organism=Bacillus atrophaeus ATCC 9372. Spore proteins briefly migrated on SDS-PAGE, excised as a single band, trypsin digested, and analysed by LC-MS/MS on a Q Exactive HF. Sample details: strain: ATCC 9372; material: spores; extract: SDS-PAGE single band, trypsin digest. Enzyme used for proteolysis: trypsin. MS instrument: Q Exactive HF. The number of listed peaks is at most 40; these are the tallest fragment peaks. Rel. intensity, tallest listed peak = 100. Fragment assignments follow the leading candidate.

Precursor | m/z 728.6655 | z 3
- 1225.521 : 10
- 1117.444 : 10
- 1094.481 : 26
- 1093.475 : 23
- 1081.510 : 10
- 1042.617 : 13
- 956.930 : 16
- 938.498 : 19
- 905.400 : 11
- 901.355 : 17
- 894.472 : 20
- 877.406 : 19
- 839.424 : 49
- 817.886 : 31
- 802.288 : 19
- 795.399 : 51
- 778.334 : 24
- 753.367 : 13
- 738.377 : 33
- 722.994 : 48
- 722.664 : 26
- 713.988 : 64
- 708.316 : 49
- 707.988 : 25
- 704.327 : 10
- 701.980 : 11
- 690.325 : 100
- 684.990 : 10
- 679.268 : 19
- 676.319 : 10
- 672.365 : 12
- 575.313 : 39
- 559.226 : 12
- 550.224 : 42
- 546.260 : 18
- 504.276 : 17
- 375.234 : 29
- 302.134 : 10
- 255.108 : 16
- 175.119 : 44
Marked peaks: no ion series assigned
Suggested sequence: not identified
Measured neutral mass: 2182.975 Da